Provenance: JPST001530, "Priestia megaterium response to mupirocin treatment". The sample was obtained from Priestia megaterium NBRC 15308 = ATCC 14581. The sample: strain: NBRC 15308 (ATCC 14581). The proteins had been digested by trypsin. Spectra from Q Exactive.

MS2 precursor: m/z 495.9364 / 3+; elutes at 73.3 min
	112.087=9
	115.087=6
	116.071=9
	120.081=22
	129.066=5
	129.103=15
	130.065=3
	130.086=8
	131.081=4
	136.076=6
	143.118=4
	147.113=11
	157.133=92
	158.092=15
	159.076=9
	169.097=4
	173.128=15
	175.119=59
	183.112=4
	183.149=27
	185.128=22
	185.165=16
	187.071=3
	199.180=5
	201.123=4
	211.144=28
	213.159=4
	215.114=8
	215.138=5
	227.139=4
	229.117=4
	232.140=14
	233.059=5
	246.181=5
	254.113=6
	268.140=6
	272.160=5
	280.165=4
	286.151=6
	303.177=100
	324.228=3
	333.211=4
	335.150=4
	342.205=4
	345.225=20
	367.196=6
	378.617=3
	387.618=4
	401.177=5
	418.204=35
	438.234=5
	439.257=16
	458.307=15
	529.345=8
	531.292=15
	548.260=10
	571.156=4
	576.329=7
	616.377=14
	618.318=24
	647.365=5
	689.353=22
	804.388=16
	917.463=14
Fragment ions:
- 303.177: y3+
- 157.133: a2+
- 175.119: y1+
- 418.204: y4+
- 211.144: internal-PL
- 183.149: internal-PL-CO
- 618.318: y6+
- 185.128: b2+
- 689.353: y7+
- 804.388: y8+
- 439.257: internal-PLLD
- 531.292: y5+
- 173.128: internal-IS-CO
- 158.092: y1-NH3+
- 917.463: y9+
- 159.076: internal-AS
- 112.087: imm(R-NH3)
- 286.151: y3-NH3+
- 401.177: y4-NH3+
- 129.066: internal-GA
- 272.160: b3+
- 438.234: b5-H2O+
- 201.123: internal-IS
- 183.112: internal-IS-H2O
- 229.117: internal-LD
- 131.081: internal-AS-CO
- 342.205: internal-LLD
- 324.228: internal-PLL
- 187.071: internal-DA
ID: AISSPLLDASIDGAR
ID confidence: 0.99
Mods: none
Precursor error: +2.6 ppm
Backbone bonds with an ion: 10 of 14
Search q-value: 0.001
Observed mass: 1484.787 Da